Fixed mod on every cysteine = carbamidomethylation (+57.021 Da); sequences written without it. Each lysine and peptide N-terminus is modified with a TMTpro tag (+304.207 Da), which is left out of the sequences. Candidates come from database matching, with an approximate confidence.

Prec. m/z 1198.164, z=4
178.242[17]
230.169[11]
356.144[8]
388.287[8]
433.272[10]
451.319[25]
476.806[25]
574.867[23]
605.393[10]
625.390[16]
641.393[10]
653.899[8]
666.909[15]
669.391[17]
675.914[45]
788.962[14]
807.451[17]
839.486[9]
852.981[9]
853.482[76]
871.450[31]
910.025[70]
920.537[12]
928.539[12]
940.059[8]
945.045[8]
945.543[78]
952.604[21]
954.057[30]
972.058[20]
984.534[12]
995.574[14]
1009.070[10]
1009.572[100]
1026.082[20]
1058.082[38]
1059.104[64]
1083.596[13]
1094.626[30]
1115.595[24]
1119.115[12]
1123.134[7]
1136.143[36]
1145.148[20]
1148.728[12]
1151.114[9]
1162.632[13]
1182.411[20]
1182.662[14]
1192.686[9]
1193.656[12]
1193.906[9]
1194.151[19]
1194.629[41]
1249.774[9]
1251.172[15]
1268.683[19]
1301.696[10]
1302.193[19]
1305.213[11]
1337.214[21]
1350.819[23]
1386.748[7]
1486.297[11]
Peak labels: 451.319 -> y1 +K; 669.391 -> y3 +AM[Oxidation]; 871.450 -> y5 +SD; 984.534 -> y6 +I; 1268.683 -> y9 +GNI; 972.058 -> y12(2+) +KEI; 1058.082 -> y14(2+) +GD; 1115.595 -> y15(2+) +N[Deamidated]; 1151.114 -> y16(2+) +A; 1194.629 -> y17(2+) +S; 1251.172 -> y18(2+) +I; 1301.696 -> y19(2+) +T; 1337.214 -> y20(2+) +A; 1386.748 -> y21(2+) +V; 1486.297 -> y23(2+) +AQ; 433.272 -> b1 +Q; 952.604 -> b3 +SK; 476.806 -> b3(2+); 1148.728 -> b5 +PV; 574.867 -> b5(2+); 1249.774 -> b6 +T; 625.390 -> b6(2+); 1350.819 -> b7 +T; 675.914 -> b7(2+); 788.962 -> b9(2+) +PE; 853.482 -> b10(2+) +E; 910.025 -> b11(2+) +I; 945.543 -> b12(2+) +A; 1009.572 -> b13(2+) +Q; 1059.104 -> b14(2+) +V; 1094.626 -> b15(2+) +A; 1145.148 -> b16(2+) +T; 1193.656 -> b26(3+); 605.393 -> y3-CH4SO; 807.451 -> y5-CH4SO; 920.537 -> y6-CH4SO; 940.059 -> y12-CH4SO(2+); 1026.082 -> y14-CH4SO(2+); 1083.596 -> y15-CH4SO(2+); 1119.115 -> y16-CH4SO(2+); 1162.632 -> y17-CH4SO(2+); 1305.213 -> y20-CH4SO(2+); 666.909 -> b7-H2O(2+); 1136.143 -> b16-H2O(2+); 1192.686 -> b17-H2O(2+); 1193.906 -> prec-NH3(4+); 356.144 -> internal PEE; 1194.151 -> prec-NH3(4+) 13C; 1302.193 -> y19(2+) 13C
Plausible peptides:
- QSKPVTTPEEIAQVATISAN[Deamidated]GDKEIGNIISDAM[Oxidation]K - confident
Modified residues: deamidation on N20 and oxidation on M33
Matched intensity: 86%
Cleavages seen: 24 of 33
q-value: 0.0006
Protein's organism: Homo sapiens
Neutral mass: 4788.627 Da
Order not fixed by the main ion series: S2-K3, P4-V5, P8-E9, G21-D22, K23-I25, N27-I28, S30-D31, A32-M33

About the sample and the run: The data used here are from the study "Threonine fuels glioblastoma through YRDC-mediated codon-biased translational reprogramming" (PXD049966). This sample is of Homo sapiens origin. Cell pellets lysed in NP-40 buffer with protease and phosphatase inhibitors; 50 µg protein trypsin-digested, TMTpro labelled, fractionated, and analysed on an Orbitrap Fusion Lumos with MS2 acquisition. Recorded for this sample: strain: GSC456; material: glioblastoma stem cells; health: glioblastoma; fraction: 04. The peptides result from digestion with trypsin. These are HCD spectra acquired on Orbitrap Fusion Lumos.